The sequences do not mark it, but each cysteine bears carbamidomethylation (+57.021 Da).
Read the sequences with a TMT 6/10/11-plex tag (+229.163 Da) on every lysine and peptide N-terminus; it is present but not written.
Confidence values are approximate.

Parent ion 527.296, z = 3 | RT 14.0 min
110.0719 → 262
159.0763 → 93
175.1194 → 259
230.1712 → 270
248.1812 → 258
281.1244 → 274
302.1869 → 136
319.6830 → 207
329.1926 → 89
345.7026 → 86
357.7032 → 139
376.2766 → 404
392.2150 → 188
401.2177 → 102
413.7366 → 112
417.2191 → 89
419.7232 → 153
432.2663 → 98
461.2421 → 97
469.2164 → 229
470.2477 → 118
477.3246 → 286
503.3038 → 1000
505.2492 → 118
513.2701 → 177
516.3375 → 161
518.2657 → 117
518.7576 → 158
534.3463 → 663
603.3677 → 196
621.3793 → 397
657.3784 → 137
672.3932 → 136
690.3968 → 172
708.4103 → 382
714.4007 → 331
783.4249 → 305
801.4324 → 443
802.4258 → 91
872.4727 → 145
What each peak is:
376.2766	y1 +K
477.3246	y2 +T
534.3463	y3 +G
621.3793	y4 +S
708.4103	y5 +S
432.2663	b2 +TT
503.3038	b3 +A
657.3784	b5 +PG
714.4007	b6 +G
801.4324	b7 +S
872.4727	b8 +A
516.3375	y3-H2O
603.3677	y4-H2O
302.1869	y4-H2O++
690.3968	y5-H2O
345.7026	y5-H2O++
783.4249	b7-H2O
159.0763	internal-SA
230.1712	tag ion
Best match: TTAPGGSASSGTK
ID confidence: 99%
Modified residues: only the fixed ones
Chemical formula: C60[13C]8H116N16[15N]2O24
Matched intensity: 63%
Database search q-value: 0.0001
Residues the ladder does not order: T1-T2, P4-G5

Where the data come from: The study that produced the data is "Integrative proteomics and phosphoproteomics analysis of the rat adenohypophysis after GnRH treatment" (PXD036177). Origin (species): Rattus norvegicus. Sample conditions: material: adenohypophysis; multiplexed conditions: negative control and GnRH (gonadorelin) treated. Protease: trypsin. Instrument and fragmentation method: Q Exactive HF, HCD.